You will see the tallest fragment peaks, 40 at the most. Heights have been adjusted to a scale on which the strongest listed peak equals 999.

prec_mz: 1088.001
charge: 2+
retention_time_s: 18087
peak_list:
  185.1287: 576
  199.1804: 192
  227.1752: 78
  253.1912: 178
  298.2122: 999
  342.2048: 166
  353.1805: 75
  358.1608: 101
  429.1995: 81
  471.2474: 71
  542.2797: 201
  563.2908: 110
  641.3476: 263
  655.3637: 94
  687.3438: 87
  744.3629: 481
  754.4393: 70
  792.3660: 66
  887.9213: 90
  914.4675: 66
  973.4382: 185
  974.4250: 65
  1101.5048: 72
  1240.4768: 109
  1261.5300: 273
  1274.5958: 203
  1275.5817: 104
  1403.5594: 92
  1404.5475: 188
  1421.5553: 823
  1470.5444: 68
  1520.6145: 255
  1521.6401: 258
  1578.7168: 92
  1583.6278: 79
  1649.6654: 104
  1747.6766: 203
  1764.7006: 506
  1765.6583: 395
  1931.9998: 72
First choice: ALLIDEVC[+57.0215]C[+57.0215]QNDGPHSALY, near certain
Modifications: carbamidomethylation on C8 and carbamidomethylation on C9
Formula: C92H143N25O32S2
From protein: Pumilio homolog 2 (PUM2, Q8TB72)
Precursor neutral mass: 2173.987 Da
Ion assignments: 687.3438 is y6, 744.3629 is y7, 973.4382 is y9, 1101.5048 is y10, 1261.5300 is y11, 1421.5553 is y12, 1520.6145 is y13, 1649.6654 is y14, 1764.7006 is y15, 185.1287 is b2, 298.2122 is b3, 655.3637 is b6, 754.4393 is b7, 914.4675 is b8, 1403.5594 is y12-H2O, 1404.5475 is y12-NH3, 1747.6766 is y15-NH3, 199.1804 is internal LL-CO, 227.1752 is internal LL, 342.2048 is internal LID, 358.1608 is internal IDE, 471.2474 is internal LIDE

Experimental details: The sample is from Homo sapiens. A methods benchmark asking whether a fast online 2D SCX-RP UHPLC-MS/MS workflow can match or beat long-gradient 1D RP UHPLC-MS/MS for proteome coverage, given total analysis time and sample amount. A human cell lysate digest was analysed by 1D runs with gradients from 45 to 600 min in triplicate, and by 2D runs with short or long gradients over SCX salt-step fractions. Sample conditions: material: cell lysate tryptic digest; method: 1D RP UHPLC-MS/MS, 600 min gradient. Fragmentation used: HCD.